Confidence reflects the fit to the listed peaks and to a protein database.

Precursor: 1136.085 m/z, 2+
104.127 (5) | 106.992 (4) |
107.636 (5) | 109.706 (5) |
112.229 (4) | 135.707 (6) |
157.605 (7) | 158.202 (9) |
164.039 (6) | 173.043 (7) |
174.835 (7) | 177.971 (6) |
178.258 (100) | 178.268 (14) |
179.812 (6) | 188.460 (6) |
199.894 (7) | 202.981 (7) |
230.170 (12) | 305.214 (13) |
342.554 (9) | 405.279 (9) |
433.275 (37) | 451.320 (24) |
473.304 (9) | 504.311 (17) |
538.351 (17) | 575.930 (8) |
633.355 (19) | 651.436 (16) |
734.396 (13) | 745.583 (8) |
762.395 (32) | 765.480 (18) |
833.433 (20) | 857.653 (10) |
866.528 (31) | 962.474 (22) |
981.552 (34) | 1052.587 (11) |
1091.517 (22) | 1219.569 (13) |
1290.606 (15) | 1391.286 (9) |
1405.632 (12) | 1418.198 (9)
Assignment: (+304.21)-QAEEAEEQAN(+0.98)TNLSK(+304.21) (99%)
Modified residues: a TMTpro tag on the N-terminus, deamidation on N10 and a TMTpro tag on K15 | Monoisotopic mass: 2270.1523 Da | Neutral mass: 2270.155 Da | Stretches of unproven order: none
Matched peaks: 451.32 [y1+] | 538.35 [y2+] | 651.44 [y3+] | 765.48 [y4+] | 866.53 [y5+] | 981.55 [y6+] | 1052.59 [y7+] | 433.28 [b1+] | 504.31 [b2+] | 633.36 [b3+] | 762.40 [b4+] | 833.43 [b5+] | 962.47 [b6+] | 1091.52 [b7+] | 1219.57 [b8+] | 1290.61 [b9+] | 1405.63 [b10+] | 405.28 [a1+] | 734.40 [a4+] | 305.21 [tag ion]

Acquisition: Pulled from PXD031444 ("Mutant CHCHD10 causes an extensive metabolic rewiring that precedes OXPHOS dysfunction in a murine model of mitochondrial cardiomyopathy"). Source organism: Mus musculus. Digestion was done with trypsin. The measurements used Orbitrap Fusion Lumos as the mass spectrometer and HCD for fragmentation.